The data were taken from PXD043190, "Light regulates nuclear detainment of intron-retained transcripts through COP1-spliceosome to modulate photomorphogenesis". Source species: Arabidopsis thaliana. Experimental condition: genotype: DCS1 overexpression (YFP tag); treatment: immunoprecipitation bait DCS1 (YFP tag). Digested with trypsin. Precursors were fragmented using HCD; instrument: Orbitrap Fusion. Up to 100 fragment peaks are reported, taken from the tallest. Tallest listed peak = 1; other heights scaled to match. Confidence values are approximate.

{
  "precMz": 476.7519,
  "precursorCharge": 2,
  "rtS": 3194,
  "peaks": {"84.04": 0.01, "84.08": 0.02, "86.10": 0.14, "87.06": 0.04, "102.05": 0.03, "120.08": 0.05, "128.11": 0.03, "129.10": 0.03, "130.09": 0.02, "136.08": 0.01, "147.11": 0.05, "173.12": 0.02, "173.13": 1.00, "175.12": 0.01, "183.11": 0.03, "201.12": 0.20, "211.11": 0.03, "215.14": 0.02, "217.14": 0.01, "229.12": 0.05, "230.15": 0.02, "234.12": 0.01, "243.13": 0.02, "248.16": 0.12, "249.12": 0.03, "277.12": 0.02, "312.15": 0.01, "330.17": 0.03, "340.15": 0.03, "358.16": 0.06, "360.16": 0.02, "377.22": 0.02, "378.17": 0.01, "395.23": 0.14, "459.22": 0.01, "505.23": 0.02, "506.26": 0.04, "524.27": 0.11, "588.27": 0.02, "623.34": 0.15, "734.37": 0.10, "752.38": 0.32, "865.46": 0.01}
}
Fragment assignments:
| m/z | ion |
|---|---|
| 84.04 | Imm-E-H2O |
| 84.08 | Imm-K-NH3 |
| 86.10 | Imm-L/I |
| 102.05 | Imm-E |
| 120.08 | Imm-F |
| 129.10 | y1-H2O |
| 130.09 | y1-NH3 |
| 147.11 | y1 |
| 173.13 | a2 |
| 183.11 | b2-H2O |
| 201.12 | b2 |
| 211.11 | internal EV-H2O |
| 215.14 | internal LE-CO |
| 229.12 | internal EV |
| 230.15 | y2-H2O |
| 243.13 | internal LE |
| 248.16 | y2 |
| 249.12 | internal FT |
| 277.12 | internal EF |
| 312.15 | b3-H2O |
| 330.17 | b3 |
| 340.15 | internal EVE-H2O |
| 358.16 | internal EVE |
| 360.16 | internal EFT-H2O |
| 377.22 | y3-H2O |
| 378.17 | internal EFT |
| 395.23 | y3 |
| 505.23 | internal EVEF |
| 506.26 | y4-H2O |
| 524.27 | y4 |
| 623.34 | y5 |
| 734.37 | y6-H2O |
| 752.38 | y6 |
| 865.46 | y7 |
First choice: SLEVEFTK
How sure: 0.99
Modified residues: none
Chemical formula: C43H69N9O15
Calculated monoisotopic mass: 951.4913 Da
Mass error: -2.2 ppm
Intensity explained: 95%
Backbone bonds with an ion: 7 of 7
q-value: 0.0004
Measured neutral mass: 951.489 Da